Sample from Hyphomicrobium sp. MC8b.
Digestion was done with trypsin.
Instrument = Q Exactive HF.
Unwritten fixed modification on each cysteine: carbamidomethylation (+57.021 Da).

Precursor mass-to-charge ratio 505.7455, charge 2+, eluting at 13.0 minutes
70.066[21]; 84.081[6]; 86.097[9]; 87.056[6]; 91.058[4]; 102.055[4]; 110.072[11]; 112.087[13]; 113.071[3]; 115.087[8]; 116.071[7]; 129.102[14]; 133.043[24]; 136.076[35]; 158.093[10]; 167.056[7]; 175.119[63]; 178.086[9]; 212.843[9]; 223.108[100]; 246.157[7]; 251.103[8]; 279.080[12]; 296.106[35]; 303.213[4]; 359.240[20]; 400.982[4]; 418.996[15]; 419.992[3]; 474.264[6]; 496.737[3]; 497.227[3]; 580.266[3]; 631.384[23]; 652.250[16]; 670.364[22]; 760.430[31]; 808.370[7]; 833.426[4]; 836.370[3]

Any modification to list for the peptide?
The answer is no.

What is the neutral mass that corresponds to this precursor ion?
Taking the proton mass 1.00728 off the m/z and then multiplying by 2 gives 1009.476 Da.

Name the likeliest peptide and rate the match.
#1 CYGRDLAR: high

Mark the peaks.
immonium L/I	86.097
immonium R-17	112.087
a1	133.043
immonium Y	136.076
y1-17	158.093
y1	175.119
y2	246.157
a2	296.106
y3	359.240
y4	474.264
precursor-18^2	496.737
precursor-17^2	497.227
b5	652.250
y6-17	670.364
y7-17	833.426
b7	836.370

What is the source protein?
DNA-directed RNA polymerase subunit beta' (rpoC, A0A1I7ND08, Hyphomicrobium facile), residues 894 to 901 (shared; other genes: 1).

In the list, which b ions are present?
b5 and b7.

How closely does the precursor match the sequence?
The error is +0.1 ppm, given a calculated m/z of 505.7455.

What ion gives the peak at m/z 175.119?
The annotation at m/z 175.119 is y1, which stands for the last residue (R), charge 1+.